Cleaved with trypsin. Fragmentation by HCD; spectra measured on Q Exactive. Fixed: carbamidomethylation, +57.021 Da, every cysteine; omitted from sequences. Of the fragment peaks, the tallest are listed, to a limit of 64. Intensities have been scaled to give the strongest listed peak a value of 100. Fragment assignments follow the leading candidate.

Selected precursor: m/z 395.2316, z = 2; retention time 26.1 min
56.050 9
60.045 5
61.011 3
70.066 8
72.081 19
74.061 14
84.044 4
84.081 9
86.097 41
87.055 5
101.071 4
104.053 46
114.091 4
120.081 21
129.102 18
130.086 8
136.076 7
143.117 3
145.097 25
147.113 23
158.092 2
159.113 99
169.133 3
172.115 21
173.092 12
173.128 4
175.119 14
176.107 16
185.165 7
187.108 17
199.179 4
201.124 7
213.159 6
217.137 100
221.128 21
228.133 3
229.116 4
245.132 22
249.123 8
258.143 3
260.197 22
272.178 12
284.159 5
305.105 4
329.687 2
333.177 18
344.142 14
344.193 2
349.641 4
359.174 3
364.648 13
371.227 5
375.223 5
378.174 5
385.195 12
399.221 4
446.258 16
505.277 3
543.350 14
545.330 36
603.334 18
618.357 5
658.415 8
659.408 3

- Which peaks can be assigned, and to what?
  immonium V 72.08
immonium E-H2O 84.04
immonium K-NH3 84.08
immonium L/I 86.10
immonium M 104.05
y1-H2O 129.10
y1-NH3 130.09
y1 147.11
a2 217.14
b2 245.13
y2-H2O 258.14
y3 333.18
int(VLGE) 399.22
y4 446.26
y5 545.33
y6 658.42

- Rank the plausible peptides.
  MIVLGEK 99%

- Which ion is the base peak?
  That peak, m/z 217.137, is a2: the first 2 residues (MI), charge 1+, minus CO.

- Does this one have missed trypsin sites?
  There are none.

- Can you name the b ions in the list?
  b2.